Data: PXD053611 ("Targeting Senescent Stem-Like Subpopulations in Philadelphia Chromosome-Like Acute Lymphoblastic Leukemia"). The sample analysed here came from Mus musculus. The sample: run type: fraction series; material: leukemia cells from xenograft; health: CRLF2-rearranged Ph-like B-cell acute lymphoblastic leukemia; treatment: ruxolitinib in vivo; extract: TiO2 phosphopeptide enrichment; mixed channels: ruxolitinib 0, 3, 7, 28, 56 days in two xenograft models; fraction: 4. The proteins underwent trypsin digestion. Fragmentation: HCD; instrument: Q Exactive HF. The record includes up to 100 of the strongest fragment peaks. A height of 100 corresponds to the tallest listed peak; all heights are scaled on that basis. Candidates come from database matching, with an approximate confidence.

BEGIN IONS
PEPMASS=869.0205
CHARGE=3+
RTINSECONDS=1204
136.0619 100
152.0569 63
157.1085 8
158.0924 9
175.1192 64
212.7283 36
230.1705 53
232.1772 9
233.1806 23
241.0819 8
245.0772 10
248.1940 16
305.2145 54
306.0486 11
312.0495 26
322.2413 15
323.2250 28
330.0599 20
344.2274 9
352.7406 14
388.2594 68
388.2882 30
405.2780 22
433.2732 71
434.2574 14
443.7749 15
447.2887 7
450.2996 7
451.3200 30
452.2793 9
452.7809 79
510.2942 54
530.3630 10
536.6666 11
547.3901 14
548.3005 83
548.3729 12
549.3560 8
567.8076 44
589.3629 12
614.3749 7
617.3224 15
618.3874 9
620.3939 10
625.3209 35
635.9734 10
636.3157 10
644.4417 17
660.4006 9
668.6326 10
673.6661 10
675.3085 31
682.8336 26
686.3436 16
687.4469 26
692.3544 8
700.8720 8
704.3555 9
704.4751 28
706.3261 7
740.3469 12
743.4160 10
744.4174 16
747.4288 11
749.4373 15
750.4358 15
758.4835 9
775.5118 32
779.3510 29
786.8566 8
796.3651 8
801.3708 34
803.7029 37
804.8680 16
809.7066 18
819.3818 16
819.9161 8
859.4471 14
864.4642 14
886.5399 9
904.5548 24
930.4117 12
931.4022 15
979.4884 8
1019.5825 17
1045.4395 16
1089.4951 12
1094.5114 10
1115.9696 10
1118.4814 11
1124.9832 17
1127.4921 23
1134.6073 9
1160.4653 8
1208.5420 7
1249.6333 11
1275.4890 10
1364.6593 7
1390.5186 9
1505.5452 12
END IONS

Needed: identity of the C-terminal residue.
R (arginine).

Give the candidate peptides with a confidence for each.
(tmtpro)-QES(ph)S(ph)DDDDDDDEAPK(tmtpro)R
Match confidence: 99%

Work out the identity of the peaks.
y1-H2O at 157.1085, y1-NH3 at 158.0924, y1 at 175.1192, intact tag at 305.2145, y3-NH3 2+ at 344.2274, y3 2+ at 352.7406, y4 2+ at 388.2594, a1 at 405.2780, b1 at 433.2732, y5-H2O 2+ at 443.7749, y5 2+ at 452.7809, y6 2+ at 510.2942, y7 2+ at 567.8076, y8 2+ at 625.3209, y9 2+ at 682.8336, y3-NH3 at 687.4469, y3 at 704.4751, y10 2+ at 740.3469, y4-NH3 at 758.4835, y4 at 775.5118, y5-H2O at 886.5399, y5 at 904.5548, y6 at 1019.5825, y7 at 1134.6073, y8 at 1249.6333, y9 at 1364.6593

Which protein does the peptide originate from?
Chromodomain-helicase-DNA-binding protein 2 (Chd2, E9PZM4), residues 205 to 220.

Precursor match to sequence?
m/z (calc) = 869.0206; error = -0.1 ppm.

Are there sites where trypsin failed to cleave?
Cleavage did not occur after K15; the total is 1.

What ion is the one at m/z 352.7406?
m/z 352.7406 is due to y3 2+, that is, the last 3 residues (PKR), charge 2+.